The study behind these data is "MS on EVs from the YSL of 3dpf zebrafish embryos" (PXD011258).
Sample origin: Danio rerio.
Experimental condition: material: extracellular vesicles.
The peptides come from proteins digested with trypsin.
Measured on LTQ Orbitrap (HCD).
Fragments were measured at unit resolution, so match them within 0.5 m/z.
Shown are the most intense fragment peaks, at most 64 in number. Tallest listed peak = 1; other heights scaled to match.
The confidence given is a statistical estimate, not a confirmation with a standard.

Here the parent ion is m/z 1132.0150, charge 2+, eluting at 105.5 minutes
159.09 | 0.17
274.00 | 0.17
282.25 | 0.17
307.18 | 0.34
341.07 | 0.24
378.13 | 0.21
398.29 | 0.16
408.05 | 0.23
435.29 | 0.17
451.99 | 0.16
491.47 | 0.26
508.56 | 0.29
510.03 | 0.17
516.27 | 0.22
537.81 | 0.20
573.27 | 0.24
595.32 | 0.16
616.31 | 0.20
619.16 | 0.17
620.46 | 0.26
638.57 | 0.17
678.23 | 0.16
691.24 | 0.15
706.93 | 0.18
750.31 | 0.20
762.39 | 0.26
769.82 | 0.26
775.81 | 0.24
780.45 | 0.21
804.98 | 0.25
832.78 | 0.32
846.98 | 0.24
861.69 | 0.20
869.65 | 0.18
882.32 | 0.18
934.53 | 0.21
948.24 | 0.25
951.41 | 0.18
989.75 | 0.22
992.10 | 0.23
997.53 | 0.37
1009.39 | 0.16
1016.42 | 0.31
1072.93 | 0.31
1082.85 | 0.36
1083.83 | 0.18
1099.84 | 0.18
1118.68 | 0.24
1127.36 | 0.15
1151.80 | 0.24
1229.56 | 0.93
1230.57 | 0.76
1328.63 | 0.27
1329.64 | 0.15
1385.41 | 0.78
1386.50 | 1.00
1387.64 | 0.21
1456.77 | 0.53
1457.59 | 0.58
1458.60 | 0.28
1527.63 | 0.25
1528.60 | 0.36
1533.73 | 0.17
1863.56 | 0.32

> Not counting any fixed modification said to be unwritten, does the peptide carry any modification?
Yes, it is modified: carbamidomethylation on C20.

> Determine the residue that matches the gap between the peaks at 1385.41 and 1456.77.
A difference of 71.36 is observed; it matches alanine (A), residue mass 71.04.

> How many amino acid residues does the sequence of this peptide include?
21 residues long.

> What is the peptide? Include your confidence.
VSITGDYAAGVTMDDFELAC[Carbamidomethyl]K [99%]

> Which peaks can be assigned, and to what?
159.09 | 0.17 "a2"
274.00 | 0.17 "?"
282.25 | 0.17 "b3-H2O"
307.18 | 0.34 "y2"
341.07 | 0.24 "?"
378.13 | 0.21 "y3"
398.29 | 0.16 "?"
408.05 | 0.23 "?"
435.29 | 0.17 "?"
451.99 | 0.16 "?"
491.47 | 0.26 "y4"
508.56 | 0.29 "?"
510.03 | 0.17 "?"
516.27 | 0.22 "?"
537.81 | 0.20 "?"
573.27 | 0.24 "b6"
595.32 | 0.16 "?"
616.31 | 0.20 "?"
619.16 | 0.17 "?"
620.46 | 0.26 "y5"
638.57 | 0.17 "?"
678.23 | 0.16 "?"
691.24 | 0.15 "?"
706.93 | 0.18 "?"
750.31 | 0.20 "y6-NH3"
762.39 | 0.26 "?"
769.82 | 0.26 "?"
775.81 | 0.24 "?"
780.45 | 0.21 "?"
804.98 | 0.25 "?"
832.78 | 0.32 "?"
846.98 | 0.24 "?"
861.69 | 0.20 "?"
869.65 | 0.18 "?"
882.32 | 0.18 "y7"
934.53 | 0.21 "?"
948.24 | 0.25 "?"
951.41 | 0.18 "?"
989.75 | 0.22 "?"
992.10 | 0.23 "?"
997.53 | 0.37 "y8"
1009.39 | 0.16 "?"
1016.42 | 0.31 "b11-H2O"
1072.93 | 0.31 "?"
1082.85 | 0.36 "y20++"
1083.83 | 0.18 "?"
1099.84 | 0.18 "?"
1118.68 | 0.24 "?"
1127.36 | 0.15 "?"
1151.80 | 0.24 "?"
1229.56 | 0.93 "y10"
1230.57 | 0.76 "y10 isotope"
1328.63 | 0.27 "y11"
1329.64 | 0.15 "y11 isotope"
1385.41 | 0.78 "y12"
1386.50 | 1.00 "?"
1387.64 | 0.21 "?"
1456.77 | 0.53 "y13"
1457.59 | 0.58 "y13 isotope"
1458.60 | 0.28 "?"
1527.63 | 0.25 "y14"
1528.60 | 0.36 "?"
1533.73 | 0.17 "?"
1863.56 | 0.32 "?"

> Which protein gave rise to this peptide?
AMP deaminase (ampd1, Q6P3G5), residues 89 to 109.

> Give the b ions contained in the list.
b6.

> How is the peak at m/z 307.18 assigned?
That peak, m/z 307.18, is y2: the last 2 residues (CK), charge 1+.

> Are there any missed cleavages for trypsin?
No missed cleavages.